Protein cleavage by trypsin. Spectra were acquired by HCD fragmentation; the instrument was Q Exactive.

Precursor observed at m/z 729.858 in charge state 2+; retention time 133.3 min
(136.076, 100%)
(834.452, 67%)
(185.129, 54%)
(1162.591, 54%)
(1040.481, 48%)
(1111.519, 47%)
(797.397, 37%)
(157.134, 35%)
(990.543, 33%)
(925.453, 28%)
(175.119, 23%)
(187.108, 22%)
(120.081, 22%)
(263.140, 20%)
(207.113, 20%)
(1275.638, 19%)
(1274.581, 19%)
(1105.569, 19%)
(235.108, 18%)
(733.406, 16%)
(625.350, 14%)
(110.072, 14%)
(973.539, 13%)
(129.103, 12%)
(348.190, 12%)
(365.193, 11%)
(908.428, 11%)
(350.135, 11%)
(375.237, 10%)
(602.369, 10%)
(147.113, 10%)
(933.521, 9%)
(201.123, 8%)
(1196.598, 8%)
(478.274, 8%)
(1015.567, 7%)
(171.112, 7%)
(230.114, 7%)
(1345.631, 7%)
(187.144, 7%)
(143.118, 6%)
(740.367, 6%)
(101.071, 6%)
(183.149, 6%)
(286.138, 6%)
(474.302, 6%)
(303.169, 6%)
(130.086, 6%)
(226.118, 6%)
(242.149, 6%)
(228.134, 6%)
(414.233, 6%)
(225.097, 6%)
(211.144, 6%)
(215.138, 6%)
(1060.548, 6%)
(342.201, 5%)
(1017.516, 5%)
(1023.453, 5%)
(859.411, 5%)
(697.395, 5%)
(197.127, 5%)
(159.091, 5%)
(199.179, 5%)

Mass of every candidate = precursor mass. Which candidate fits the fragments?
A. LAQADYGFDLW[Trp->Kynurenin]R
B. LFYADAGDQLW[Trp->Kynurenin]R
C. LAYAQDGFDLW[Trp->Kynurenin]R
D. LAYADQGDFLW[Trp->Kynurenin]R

Best fit: D

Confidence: 90%
Fragment annotation:
175.119 → y1
365.193 → y2
478.274 → y3
625.350 → y4
740.367 → y5
797.397 → y6
925.453 → y7
1040.481 → y8
1111.519 → y9
1274.581 → y10
1345.631 → y11
185.129 → b2
348.190 → b3
908.428 → y7-NH3
1023.453 → y8-NH3
157.134 → a2
207.113 → int AY-CO
235.108 → int AY
350.135 → int YAD
101.071 → immonium Q
120.081 → immonium F
136.076 → immonium Y
159.091 → immonium W